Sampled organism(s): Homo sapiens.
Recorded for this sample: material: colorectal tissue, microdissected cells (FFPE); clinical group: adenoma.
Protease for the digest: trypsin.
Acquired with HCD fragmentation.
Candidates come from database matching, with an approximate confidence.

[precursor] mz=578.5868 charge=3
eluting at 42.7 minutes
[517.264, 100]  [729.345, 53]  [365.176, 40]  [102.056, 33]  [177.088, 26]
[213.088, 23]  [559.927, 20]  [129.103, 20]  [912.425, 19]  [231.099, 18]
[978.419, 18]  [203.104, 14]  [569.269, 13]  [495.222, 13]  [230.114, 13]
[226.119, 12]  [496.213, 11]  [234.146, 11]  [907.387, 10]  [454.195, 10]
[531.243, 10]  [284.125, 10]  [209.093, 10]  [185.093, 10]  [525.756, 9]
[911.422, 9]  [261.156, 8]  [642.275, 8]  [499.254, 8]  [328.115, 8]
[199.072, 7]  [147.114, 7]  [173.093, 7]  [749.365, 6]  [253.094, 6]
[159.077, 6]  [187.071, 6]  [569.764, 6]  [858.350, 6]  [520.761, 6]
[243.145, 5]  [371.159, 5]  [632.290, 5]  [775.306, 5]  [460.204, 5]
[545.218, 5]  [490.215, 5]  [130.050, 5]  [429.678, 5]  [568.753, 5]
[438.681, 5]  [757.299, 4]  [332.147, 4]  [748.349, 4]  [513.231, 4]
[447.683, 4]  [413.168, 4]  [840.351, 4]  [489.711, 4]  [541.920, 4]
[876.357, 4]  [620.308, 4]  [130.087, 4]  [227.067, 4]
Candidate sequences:
- TETQAEDTEPDPGESK [0.99]
Mods: none | Molecular formula: C69H108N18O34 | Monoisotopic mass: 1732.7275 Da | Intensity explained: 59% | Protein: CREB-binding protein (CREBBP, Q92793) | Location: 999-1014 | Measured neutral mass: 1732.739 Da | Order not shown by the fragments: T1-E2, E6-D7, P12-E14
Peak labels:
  147.114 y1
  234.146 y2
  517.264 y5
  632.290 y6
  729.345 y7
  365.176 y7(2+)
  231.099 b2
  332.147 b3
  460.204 b4
  531.243 b5
  775.306 b7
  876.357 b8
  129.103 y1-18
  130.087 y1-17
  173.093 y3-18(2+)
  499.254 y5-18
  213.088 b2-18
  513.231 b5-18
  642.275 b6-18
  757.299 b7-18
  858.350 b8-18
  203.104 a2
  159.077 int GE-28
  187.071 int GE
  230.114 int TQ
  284.125 int PGE
  371.159 int PGES
  102.056 imm. E